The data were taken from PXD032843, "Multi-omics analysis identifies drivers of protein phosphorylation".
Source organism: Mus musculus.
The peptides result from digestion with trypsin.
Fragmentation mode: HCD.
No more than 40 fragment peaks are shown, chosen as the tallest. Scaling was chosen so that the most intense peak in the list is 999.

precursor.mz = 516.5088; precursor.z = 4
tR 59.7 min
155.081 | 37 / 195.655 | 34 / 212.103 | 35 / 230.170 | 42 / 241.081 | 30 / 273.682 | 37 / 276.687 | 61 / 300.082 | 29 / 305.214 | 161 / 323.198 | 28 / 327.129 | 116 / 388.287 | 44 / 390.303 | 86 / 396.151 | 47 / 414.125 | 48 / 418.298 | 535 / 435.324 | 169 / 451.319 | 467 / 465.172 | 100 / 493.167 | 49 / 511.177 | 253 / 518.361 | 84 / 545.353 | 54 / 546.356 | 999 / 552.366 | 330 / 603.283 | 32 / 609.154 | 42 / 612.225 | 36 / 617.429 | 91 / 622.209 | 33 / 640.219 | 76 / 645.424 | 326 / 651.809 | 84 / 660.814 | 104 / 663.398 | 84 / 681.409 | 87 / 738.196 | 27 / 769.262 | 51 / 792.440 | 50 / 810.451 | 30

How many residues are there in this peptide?
Residues: 13.

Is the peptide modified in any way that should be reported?
Yes, this peptide has a TMTpro tag on the N-terminus, phosphorylation on S8 and a TMTpro tag on K13.

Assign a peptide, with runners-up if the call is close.
[TMTpro]-LQVPGGDS[Phospho]DEETK[TMTpro]
ID confidence: 0.99

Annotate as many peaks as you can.
546.36	b2
418.30	b1
451.32	y1
552.37	y2
645.42	b3
305.21	cleaved tag
327.13	int PGGD
660.81	y10-H3PO4++
617.43	a3
681.41	y3
390.30	a1
518.36	a2
663.40	y3-H2O
276.69	y2++
792.44	y4-H2O
609.15	int PGGDS[Phospho]D
155.08	int PG
212.10	int PGG
810.45	y4

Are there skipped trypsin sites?
No missed cleavages.